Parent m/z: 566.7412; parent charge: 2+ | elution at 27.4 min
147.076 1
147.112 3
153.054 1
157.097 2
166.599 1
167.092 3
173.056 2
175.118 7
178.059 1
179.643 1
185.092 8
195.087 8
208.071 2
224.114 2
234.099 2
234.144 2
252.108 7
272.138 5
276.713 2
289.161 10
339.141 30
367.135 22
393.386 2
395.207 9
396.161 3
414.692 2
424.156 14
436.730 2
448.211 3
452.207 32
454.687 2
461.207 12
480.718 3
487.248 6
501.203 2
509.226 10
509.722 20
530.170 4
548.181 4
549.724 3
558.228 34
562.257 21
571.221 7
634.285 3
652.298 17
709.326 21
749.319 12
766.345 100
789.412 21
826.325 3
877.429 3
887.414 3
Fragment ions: 289.161 = y2 +RN, 461.207 = y4 +GD, 562.257 = y5 +T, 709.326 = y6 +F, 766.345 = y7 +G, 452.207 = y8²⁺ +H, 480.718 = y9²⁺ +G, 509.226 = y10²⁺ +G, 173.056 = b2 +N[+0.9840]G, 367.135 = b4 +GH, 424.156 = b5 +G, 571.221 = b6 +F, 272.138 = y2-NH3, 749.319 = y7-NH3, 339.141 = a4, 396.161 = a5, 558.228 = precursor-NH3²⁺, 167.092 = internal GH-CO, 195.087 = internal GH, 252.108 = internal GGH
Leading candidate: N[+0.9840]GGHGFTGDRN (confident, 99%)
Precursor mass error: -1.3 ppm | Explained intensity: 71% | Bond coverage: 8 of 10 | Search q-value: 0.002 | Precursor neutral mass: 1131.468 Da | Residues the ladder does not order: G8-D9, R10-N11

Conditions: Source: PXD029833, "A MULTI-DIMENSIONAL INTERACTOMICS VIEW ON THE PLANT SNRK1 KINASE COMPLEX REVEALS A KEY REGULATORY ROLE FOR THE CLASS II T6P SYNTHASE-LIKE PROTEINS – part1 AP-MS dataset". In terms of species, the sample is from Arabidopsis thaliana. enzyme=trypsin.